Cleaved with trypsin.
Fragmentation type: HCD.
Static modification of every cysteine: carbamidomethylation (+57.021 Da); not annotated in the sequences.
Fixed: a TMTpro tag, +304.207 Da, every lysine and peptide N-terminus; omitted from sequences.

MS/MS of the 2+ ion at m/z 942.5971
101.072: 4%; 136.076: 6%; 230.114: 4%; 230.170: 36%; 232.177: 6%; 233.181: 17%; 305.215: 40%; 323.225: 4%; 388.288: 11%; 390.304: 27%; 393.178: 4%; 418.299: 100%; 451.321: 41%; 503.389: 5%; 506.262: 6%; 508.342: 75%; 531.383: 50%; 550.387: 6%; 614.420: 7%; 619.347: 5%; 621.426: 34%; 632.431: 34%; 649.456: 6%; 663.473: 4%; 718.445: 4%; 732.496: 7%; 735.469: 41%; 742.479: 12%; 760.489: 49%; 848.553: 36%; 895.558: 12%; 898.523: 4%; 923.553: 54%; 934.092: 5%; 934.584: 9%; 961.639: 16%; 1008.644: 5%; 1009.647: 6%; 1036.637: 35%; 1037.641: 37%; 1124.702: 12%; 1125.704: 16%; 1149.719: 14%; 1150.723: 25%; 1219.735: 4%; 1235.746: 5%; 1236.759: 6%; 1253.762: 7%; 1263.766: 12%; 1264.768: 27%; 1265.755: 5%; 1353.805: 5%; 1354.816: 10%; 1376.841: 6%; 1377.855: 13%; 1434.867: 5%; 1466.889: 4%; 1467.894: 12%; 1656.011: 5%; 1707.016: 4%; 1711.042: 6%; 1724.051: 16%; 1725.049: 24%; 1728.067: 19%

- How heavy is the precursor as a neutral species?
  1883.180 Da, where the mass equals 2 times (m/z − 1.00728).

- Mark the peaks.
  101.072  imm. Q
136.076  imm. Y
230.114  internal TQ
305.215  whole tag
390.304  a1
393.178  internal TQY
418.299  b1
451.321  y1
503.389  a2
506.262  internal LTQY
508.342  y2
531.383  b2
614.420  b3-H2O
621.426  y3
632.431  b3
718.445  y4-NH3
732.496  a4
735.469  y4
742.479  b4-H2O
760.489  b4
848.553  y5
895.558  a5
923.553  b5
961.639  y6
1008.644  a6
1009.647  a6+i
1036.637  b6
1037.641  b6+i
1124.702  y7
1125.704  y7+i
1149.719  b7
1263.766  b8
1353.805  y9
1376.841  b9
1466.889  y10

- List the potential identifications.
  LLTQYILNLGK
Estimated probability: 99%
Also possible: none

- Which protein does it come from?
  AP-3 complex subunit beta-1 (AP3B1, O00203, Homo sapiens), residues 553 to 563.

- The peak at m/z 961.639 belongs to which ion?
  That peak, m/z 961.639, is y6: the last 6 residues (ILNLGK), charge 1+.

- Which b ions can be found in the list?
  b1, b2, b3, b4, b5, b6, b7, b8 and b9.